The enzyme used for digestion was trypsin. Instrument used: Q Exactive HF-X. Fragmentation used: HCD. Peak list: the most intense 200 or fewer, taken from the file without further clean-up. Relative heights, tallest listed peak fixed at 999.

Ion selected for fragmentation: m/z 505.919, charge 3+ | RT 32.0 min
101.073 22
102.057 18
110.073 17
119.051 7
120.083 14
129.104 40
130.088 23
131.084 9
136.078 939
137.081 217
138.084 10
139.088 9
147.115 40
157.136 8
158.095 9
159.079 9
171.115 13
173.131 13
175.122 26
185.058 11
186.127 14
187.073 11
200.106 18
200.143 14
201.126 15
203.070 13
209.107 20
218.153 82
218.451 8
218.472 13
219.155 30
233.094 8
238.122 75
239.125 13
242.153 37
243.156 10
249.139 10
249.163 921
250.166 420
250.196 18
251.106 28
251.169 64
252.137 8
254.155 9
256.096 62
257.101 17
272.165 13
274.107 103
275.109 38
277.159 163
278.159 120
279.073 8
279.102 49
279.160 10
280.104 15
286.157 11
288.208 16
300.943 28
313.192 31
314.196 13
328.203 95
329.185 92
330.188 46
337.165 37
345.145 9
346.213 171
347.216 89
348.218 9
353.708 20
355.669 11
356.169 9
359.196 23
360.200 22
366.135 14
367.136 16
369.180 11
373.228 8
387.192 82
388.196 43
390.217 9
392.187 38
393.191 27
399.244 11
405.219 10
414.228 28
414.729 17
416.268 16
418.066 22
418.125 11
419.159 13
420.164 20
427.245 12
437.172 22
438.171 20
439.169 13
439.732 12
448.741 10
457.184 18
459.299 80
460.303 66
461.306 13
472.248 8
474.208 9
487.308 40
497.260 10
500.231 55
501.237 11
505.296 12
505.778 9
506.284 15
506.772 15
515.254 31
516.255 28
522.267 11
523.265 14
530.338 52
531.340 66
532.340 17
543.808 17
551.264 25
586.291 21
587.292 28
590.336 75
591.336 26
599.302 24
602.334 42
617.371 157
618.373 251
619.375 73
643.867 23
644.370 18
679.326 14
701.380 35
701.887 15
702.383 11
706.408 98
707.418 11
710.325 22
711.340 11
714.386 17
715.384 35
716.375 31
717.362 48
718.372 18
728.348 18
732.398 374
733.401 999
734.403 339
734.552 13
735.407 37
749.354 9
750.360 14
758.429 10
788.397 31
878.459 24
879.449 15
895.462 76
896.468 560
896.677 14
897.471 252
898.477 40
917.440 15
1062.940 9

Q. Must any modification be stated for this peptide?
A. No modification to report.

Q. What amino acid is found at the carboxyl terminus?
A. Arginine, i.e. R.

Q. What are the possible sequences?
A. AHQYVEADDAQLR - 99%

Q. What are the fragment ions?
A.
| m/z | ion |
|---|---|
| 175.122 | y1 |
| 288.208 | y2 |
| 416.268 | y3 |
| 487.308 | y4 |
| 602.334 | y5 |
| 717.362 | y6 |
| 788.397 | y7 |
| 917.440 | y8 |
| 209.107 | b2 |
| 337.165 | b3 |
| 500.231 | b4 |
| 599.302 | b5 |
| 728.348 | b6 |
| 158.095 | y1-NH3 |
| 399.244 | y3-NH3 |
| 710.325 | b6-H2O |
| 355.669 | b6-H2O++ |
| 101.073 | imm. Q |
| 102.057 | imm. E |
| 110.073 | imm. H |
| 136.078 | imm. Y |
| 137.081 | imm. Y iso1 |
| 138.084 | imm. Y iso2 |
| 356.169 | b6-H2O++ iso1 |
| 501.237 | b4 iso1 |
| 718.372 | y6 iso1 |

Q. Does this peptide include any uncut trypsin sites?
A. None present.